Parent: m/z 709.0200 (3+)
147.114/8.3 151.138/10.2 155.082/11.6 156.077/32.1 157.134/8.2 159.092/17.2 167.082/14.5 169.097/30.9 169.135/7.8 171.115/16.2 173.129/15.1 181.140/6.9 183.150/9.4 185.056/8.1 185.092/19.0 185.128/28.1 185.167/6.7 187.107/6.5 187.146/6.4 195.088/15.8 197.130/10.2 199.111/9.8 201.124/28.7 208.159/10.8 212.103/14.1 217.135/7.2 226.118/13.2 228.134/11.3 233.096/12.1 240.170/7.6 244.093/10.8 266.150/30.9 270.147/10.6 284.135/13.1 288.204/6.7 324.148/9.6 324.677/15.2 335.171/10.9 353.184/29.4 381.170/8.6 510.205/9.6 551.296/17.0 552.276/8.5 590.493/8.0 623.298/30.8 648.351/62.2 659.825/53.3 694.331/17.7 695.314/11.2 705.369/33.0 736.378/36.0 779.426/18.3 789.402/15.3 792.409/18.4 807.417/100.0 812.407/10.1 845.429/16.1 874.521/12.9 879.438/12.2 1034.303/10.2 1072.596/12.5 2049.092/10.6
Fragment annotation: 156.077 -> y1 +H, 284.135 -> y3 +AG, 199.111 -> y4 2+ +L, 551.296 -> y6 +PG, 648.351 -> y7 +P, 324.677 -> y7 2+, 705.369 -> y8 +G, 353.184 -> y8 2+, 792.409 -> y9 +S, 879.438 -> y10 +S, 659.825 -> y15 2+, 195.088 -> b2 +GH, 381.170 -> b3 +W, 510.205 -> b4 +E, 623.298 -> b5 +L, 736.378 -> b6 +L, 807.417 -> b7 +A, 789.402 -> b7-H2O, 779.426 -> a7, 155.082 -> GP internal, 157.134 -> LA-CO internal, 169.097 -> AP internal, 171.115 -> GL internal, 185.128 -> LA internal, 266.150 -> APP internal, 324.148 -> HW internal, 159.092 -> Imm-W
Peptide call: GHWELLAPPASSSSGPPGLAGH
Estimated confidence: very high, 99%
Modifications: none
Formula: C95H141N27O29
Monoisotopic mass: 2124.0389 Da
Precursor mass error: -0.3 ppm
Explained intensity: 64%
Bond coverage: 14 of 21
Organism: Homo sapiens
Precursor neutral mass: 2124.038 Da

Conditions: Species of origin: Homo sapiens. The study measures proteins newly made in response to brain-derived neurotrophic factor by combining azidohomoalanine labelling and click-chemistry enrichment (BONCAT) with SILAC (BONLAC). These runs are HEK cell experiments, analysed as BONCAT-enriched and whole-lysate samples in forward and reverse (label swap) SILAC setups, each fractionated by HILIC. Recorded for this sample: material: cultured cells; fraction: HILIC fraction 11. Note that fragmentation was by HCD.